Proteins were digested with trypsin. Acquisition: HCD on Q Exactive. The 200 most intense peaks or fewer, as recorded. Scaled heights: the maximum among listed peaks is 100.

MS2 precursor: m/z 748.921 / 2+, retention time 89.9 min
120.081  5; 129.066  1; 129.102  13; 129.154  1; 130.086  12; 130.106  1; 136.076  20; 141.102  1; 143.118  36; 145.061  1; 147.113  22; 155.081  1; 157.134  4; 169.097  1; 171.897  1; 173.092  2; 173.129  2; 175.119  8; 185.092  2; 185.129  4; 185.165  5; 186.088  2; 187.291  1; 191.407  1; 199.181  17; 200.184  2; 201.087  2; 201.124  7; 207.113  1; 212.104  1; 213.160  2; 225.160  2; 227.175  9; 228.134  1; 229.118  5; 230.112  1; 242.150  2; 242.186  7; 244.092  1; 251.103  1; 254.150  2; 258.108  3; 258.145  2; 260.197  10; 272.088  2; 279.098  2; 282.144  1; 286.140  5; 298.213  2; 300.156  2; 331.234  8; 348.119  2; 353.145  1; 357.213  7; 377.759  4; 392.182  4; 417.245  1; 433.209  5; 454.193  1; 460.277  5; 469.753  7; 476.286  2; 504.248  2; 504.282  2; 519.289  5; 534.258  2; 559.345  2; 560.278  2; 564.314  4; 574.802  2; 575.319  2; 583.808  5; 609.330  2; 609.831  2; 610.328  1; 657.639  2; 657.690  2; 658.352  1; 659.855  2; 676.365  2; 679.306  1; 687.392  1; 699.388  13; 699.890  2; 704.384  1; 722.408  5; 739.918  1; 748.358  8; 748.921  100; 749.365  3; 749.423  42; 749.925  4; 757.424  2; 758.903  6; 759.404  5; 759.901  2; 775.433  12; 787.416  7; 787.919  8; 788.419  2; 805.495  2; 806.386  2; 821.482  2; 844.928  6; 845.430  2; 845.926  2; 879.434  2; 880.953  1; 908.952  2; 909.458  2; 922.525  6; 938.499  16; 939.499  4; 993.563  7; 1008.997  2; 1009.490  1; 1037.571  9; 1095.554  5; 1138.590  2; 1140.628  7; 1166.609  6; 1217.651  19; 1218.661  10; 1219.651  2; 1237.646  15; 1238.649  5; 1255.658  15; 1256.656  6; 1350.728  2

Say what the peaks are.
147.113 [y1 +K]; 260.197 [y2 +I]; 331.234 [y3 +A]; 460.277 [y4 +E]; 559.345 [y5 +V]; 722.408 [y6 +Y]; 821.482 [y7 +V]; 922.525 [y8 +T]; 993.563 [y9 +A]; 1140.628 [y10 +F]; 1255.658 [y11 +D]; 699.388 [y12^2+ +K(me)]; 242.186 [b2 +VK(me)]; 357.213 [b3 +D]; 504.282 [b4 +F]; 575.319 [b5 +A]; 676.365 [b6 +T]; 775.433 [b7 +V]; 938.499 [b8 +Y]; 469.753 [b8^2+]; 1037.571 [b9 +V]; 519.289 [b9^2+]; 1166.609 [b10 +E]; 583.808 [b10^2+]; 1237.646 [b11 +A]; 1350.728 [b12 +I]; 129.102 [y1-H2O]; 130.086 [y1-NH3]; 225.160 [b2-NH3]; 658.352 [b6-H2O]; 757.424 [b7-H2O]; 574.802 [b10-H2O^2+]; 476.286 [a4]; 739.918 [precursor-H2O^2+]; 748.921 [precursor^2+]; 155.081 [internal-AT-H2O]; 157.134 [internal-AI-CO]; 173.092 [internal-AT]; 173.129 [internal-TV-CO]; 185.129 [internal-AI]; 201.087 [internal-EA]; 201.124 [internal-TV]; 229.118 [internal-VE]; 258.145 [internal-K(me)D]; 282.144 [internal-VEA-H2O]; 300.156 [internal-VEA]; 392.182 [internal-YVE]; 120.081 [Imm-F]; 136.076 [Imm-Y]; 130.106 [y1-H2O M+1]; 699.890 [y12^2+ M+1]; 749.423 [precursor^2+ M+1]; 749.925 [precursor^2+ M+2]; 939.499 [b8 M+1]; 1238.649 [b11 M+1]; 1256.656 [y11 M+1]

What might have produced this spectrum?
* VK(me)DFATVYVEAIK | very likely, 90%

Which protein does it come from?
Apolipoprotein A-I (APOA1, P15497, Bos taurus), residues 34 to 46.